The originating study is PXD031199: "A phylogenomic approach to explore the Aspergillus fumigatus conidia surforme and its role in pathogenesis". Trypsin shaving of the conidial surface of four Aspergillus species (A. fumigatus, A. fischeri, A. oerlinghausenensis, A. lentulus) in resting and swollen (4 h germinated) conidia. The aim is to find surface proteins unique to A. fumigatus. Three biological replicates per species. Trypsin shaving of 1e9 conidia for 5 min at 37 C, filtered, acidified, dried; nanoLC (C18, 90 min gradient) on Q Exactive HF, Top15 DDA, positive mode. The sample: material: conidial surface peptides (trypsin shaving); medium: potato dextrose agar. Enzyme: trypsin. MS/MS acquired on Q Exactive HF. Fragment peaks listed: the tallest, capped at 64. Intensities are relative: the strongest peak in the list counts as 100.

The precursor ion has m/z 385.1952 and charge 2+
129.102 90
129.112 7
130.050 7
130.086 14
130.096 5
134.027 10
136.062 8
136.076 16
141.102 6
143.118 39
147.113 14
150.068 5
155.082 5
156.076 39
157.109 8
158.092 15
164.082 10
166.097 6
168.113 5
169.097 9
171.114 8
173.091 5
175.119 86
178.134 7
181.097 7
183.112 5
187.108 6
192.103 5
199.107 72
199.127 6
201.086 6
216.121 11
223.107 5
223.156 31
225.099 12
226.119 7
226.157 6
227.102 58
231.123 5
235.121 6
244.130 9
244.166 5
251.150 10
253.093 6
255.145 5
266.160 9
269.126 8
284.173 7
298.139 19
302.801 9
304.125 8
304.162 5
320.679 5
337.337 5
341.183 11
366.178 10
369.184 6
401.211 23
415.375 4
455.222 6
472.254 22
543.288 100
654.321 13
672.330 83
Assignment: PEAAPER (0.99)
Modifications: none
Chemical formula: C32H52N10O12
Theoretical neutral mass: 768.3766 Da
Error: -1.0 ppm
Share of listed intensity explained: 51%
Measured neutral mass: 768.376 Da
Cleavage: one end was not made by the enzyme
Ion assignments:
129.112 → imm. R
141.102 → internal AP-CO
157.109 → y1-H2O
158.092 → y1-NH3
169.097 → internal AP
173.091 → internal EA-CO
175.119 → y1
199.107 → a2
201.086 → internal EA
227.102 → b2
298.139 → b3
304.162 → y2
401.211 → y3
455.222 → y4-NH3
472.254 → y4
543.288 → y5
654.321 → y6-H2O
672.330 → y6